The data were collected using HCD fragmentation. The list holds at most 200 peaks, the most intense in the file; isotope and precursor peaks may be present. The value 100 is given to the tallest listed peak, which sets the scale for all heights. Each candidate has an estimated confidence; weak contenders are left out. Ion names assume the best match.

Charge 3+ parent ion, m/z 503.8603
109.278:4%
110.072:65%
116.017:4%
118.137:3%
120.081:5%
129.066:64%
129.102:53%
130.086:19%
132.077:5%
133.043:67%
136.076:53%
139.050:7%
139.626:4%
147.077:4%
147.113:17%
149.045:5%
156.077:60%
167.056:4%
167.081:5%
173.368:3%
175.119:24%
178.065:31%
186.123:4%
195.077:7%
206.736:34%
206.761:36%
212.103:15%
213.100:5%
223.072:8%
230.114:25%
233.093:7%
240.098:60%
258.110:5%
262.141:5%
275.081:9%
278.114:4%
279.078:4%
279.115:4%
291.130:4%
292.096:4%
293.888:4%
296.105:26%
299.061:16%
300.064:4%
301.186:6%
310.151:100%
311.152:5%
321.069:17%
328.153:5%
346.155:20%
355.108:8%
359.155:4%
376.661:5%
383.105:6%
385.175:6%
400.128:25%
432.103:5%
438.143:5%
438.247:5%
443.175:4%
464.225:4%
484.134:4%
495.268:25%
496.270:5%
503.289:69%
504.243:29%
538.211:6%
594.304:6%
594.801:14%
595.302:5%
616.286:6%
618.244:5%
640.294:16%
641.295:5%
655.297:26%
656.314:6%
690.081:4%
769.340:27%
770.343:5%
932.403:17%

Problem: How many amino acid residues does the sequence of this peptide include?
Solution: Its length is 12 residues.

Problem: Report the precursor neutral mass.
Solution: 1508.559 Da, which is the difference m/z − 1.00728 multiplied by 3.

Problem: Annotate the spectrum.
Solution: y1 at 156.077 | y2 at 213.100 | y3 at 310.151 | y4 at 438.247 | y5 at 495.268 | y6 at 655.297 | y6++ at 328.153 | y7 at 769.340 | y7++ at 385.175 | y8 at 932.403 | b2 at 258.110 | y7-NH3++ at 376.661 | y9-NH3++ at 538.211 | b2-H2O at 240.098 | b3-H2O at 400.128 | a2 at 230.114 | internal-GK at 186.123 | internal-NC(cam) at 275.081 | internal-YN at 278.114 | internal-C(cam)C(cam) at 321.069 | internal-C(cam)GK at 346.155 | internal-C(cam)YN at 438.143 | internal-C(cam)C(cam)Y at 484.134 | H immonium at 110.072 | C(cam) immonium at 133.043 | Y immonium at 136.076 | y3 13C at 311.152 | y5 13C at 496.270 | y7 13C at 770.343

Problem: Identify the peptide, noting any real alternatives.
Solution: EQC(cam)C(cam)YNC(cam)GKPGH
Conf.: firm, 99%
Could also be: none

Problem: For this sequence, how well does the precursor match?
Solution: Error -0.3 ppm vs. calculated m/z 503.8604.

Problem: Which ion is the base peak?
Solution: It is y3 at m/z 310.151: the last 3 residues (PGH), charge 1+.

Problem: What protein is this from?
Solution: CCHC-type zinc finger nucleic acid binding protein (CNBP, P62633), residues 95 to 106.